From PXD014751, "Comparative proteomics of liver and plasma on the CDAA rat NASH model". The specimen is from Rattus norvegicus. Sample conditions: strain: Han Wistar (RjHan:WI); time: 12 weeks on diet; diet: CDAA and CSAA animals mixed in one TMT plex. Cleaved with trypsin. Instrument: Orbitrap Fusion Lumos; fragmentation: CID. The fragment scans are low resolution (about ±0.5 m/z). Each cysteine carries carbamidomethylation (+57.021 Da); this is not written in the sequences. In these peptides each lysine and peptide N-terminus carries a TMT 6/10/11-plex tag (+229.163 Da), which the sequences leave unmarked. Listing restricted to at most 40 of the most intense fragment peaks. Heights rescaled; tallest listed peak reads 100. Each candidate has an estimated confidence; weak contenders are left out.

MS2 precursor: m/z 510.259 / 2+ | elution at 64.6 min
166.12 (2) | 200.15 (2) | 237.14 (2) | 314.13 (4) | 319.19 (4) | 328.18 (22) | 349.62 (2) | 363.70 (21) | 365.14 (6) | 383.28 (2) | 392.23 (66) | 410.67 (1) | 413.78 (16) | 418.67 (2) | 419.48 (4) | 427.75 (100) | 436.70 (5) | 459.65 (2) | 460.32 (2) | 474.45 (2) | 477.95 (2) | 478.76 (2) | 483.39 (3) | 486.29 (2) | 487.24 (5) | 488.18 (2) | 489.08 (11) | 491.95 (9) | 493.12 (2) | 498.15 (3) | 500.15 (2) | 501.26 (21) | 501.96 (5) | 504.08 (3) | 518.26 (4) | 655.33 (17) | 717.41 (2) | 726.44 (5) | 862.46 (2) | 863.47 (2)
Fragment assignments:
- 237.14: y2 +AF
- 365.14: y4 +AG
- 518.26: b3 +NSS
- 655.33: b4 +H
- 328.18: b4 2+
- 726.44: b5 +A
- 363.70: b5 2+
- 392.23: b6 2+ +G
- 427.75: b7 2+ +A
Putative peptide: NSSHAGAF [98%]
Modifications: only the fixed ones
Formula: C41[13C]4H67N12[15N]O14
Theoretical neutral mass: 1018.5035 Da
Intensity explained: 66%
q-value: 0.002
From protein: Alanine--tRNA ligase, cytoplasmic (Aars1, P50475)
Location: 730-737
Neutral mass: 1018.503 Da
Order not fixed by the main ion series: N1-S3